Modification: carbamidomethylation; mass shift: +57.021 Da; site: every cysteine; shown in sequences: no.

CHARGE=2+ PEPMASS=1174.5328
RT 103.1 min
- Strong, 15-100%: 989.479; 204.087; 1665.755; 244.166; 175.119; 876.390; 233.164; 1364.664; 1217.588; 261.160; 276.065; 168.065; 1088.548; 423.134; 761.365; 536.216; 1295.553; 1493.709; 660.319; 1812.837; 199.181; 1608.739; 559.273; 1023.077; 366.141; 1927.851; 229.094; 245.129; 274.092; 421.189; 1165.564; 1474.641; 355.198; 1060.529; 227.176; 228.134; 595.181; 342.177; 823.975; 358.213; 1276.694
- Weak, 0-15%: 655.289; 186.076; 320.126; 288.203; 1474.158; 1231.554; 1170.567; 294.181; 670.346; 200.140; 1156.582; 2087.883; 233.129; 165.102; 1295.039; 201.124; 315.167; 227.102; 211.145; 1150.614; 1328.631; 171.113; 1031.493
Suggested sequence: LFCDFGDEFEVLDTTGEEPK (0.90)
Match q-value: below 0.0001 | Source protein: Ubiquitin-like modifier-activating enzyme 6 (UBA6, A0AVT1) | Location: 195-214 | Order taken from the database: L1-F2, G16-E18, P19-K20
Fragment assignments: 989.479 (y9); 1665.755 (y15); 244.166 (y2); 876.390 (y8); 233.164 (a2); 1364.664 (y12); 1217.588 (y11); 261.160 (b2); 276.065 (int. CD); 1088.548 (y10); 423.134 (int. FCD); 761.365 (y7); 536.216 (b4); 1493.709 (y13); 660.319 (y6); 1812.837 (y16); 1608.739 (y14); 559.273 (y5); 1927.851 (y17); 421.189 (b3); 355.198 (y3-H2O); 320.126 (int. DFG); 2087.883 (y18); 227.102 (int. EP)

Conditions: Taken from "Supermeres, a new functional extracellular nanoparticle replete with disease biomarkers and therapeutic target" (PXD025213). The sample derives from Homo sapiens. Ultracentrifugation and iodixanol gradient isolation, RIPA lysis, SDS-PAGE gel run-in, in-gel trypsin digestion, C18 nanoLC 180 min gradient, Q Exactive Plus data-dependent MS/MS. enzyme=trypsin. Precursors were fragmented using HCD; instrument: Q Exactive Plus.